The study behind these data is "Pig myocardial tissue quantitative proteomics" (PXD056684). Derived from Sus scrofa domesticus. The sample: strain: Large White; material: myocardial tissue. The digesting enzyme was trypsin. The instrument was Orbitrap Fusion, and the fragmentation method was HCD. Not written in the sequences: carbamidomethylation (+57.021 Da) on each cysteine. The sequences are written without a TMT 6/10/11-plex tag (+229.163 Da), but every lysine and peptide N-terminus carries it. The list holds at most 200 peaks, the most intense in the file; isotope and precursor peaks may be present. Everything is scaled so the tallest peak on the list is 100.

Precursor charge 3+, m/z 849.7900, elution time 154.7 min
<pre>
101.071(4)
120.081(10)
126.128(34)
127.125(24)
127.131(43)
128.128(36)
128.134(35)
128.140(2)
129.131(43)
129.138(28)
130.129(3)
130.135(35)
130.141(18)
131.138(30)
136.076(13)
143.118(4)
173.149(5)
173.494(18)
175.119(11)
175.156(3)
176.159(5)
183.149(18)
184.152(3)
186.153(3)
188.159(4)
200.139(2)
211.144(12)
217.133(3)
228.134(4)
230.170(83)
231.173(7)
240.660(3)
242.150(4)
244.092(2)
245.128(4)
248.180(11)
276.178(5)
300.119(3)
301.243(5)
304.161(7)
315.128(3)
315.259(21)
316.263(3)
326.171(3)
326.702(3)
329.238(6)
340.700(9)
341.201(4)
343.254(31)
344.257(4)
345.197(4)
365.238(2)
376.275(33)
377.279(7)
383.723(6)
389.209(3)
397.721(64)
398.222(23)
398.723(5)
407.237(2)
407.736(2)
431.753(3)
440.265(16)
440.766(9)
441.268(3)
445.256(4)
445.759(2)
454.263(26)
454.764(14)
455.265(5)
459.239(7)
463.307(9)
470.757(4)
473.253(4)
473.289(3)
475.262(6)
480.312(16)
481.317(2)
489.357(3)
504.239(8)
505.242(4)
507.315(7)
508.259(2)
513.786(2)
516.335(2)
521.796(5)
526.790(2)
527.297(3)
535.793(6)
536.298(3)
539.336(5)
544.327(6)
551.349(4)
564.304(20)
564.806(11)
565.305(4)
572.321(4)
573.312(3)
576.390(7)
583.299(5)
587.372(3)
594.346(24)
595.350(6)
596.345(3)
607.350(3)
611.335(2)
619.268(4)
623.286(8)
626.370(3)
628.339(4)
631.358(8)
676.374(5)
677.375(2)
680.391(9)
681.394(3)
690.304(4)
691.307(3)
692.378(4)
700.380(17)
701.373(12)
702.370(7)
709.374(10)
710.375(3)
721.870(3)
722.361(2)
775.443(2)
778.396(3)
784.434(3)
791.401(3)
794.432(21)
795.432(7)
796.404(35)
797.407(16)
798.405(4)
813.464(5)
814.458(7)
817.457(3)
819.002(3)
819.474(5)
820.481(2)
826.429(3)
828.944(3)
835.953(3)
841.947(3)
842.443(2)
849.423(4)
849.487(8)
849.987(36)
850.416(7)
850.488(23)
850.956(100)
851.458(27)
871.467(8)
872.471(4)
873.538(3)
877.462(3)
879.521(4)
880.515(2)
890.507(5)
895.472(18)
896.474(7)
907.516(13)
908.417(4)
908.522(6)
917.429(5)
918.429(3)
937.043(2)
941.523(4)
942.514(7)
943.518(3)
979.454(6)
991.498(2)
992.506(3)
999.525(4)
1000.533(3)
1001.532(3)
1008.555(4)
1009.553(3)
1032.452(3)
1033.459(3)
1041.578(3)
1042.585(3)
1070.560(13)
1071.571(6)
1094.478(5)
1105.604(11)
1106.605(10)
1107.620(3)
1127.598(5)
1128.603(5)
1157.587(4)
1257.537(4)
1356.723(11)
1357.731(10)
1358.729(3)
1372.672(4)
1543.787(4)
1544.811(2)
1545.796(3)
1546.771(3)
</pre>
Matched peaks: 376.275 is y1 | 507.315 is y2 | 594.346 is y3 | 709.374 is y4 | 796.404 is y5 | 895.472 is y6 | 1008.555 is y7 | 1105.604 is y8 | 877.462 is y14++ | 343.254 is b1 | 480.312 is b2 | 240.660 is b2++ | 551.349 is b3 | 276.178 is b3++ | 680.391 is b4 | 340.700 is b4++ | 794.432 is b5 | 397.721 is b5++ | 907.516 is b6 | 454.263 is b6++ | 535.793 is b7++ | 1127.598 is b8 | 564.304 is b8++ | 721.870 is b11++ | 778.396 is y5-H2O | 389.209 is b5-NH3++ | 445.256 is b6-H2O++ | 526.790 is b7-H2O++ | 315.259 is a1 | 879.521 is a6 | 183.149 is internal-PL-CO | 200.139 is internal-NL-CO | 211.144 is internal-PL | 228.134 is internal-NL | 244.092 is internal-EN | 300.119 is internal-SDP | 315.128 is internal-AEN | 326.171 is internal-DPL | 136.076 is imm(Y) | 230.170 is intact tag | 126.128 is tag reporter | 127.125 is tag reporter | 127.131 is tag reporter | 128.128 is tag reporter | 128.134 is tag reporter | 128.140 is tag reporter | 129.131 is tag reporter | 129.138 is tag reporter | 130.129 is tag reporter | 130.135 is tag reporter | 130.141 is tag reporter | 131.138 is tag reporter | 184.152 is internal-PL-CO 13C | 231.173 is intact tag 13C | 316.263 is a1 13C | 341.201 is b4++ 13C | 344.257 is b1 13C | 377.279 is y1 13C | 398.222 is b5++ 13C | 398.723 is b5++ 13C2 | 445.759 is b6-H2O++ 13C | 454.764 is b6++ 13C | 455.265 is b6++ 13C2 | 481.317 is b2 13C | 536.298 is b7++ 13C | 564.806 is b8++ 13C | 565.305 is b8++ 13C2 | 595.350 is y3 13C | 681.394 is b4 13C | 710.375 is y4 13C | 795.432 is b5 13C | 797.407 is y5 13C | 798.405 is y5 13C2 | 896.474 is y6 13C | 908.522 is b6 13C | 1009.553 is y7 13C | 1106.605 is y8 13C | 1128.603 is b8 13C
Match: IHAENLYGISDPLVSDSMK (0.99)
Modified residues: only the fixed ones | Molecular formula: C107[13C]8H185N25[15N]2O35S | Bond coverage: 16 of 18 | Neutral mass: 2546.348 Da | Order taken from the database: I9-D11
Looks chimeric with: IPFLQSGTSYK (2+), giving 539.336 is y2 | 587.372 is b3 | 626.370 is y3 | 784.434 is y5 | 871.467 is y6 | 999.525 is y7 | 1356.723 is y10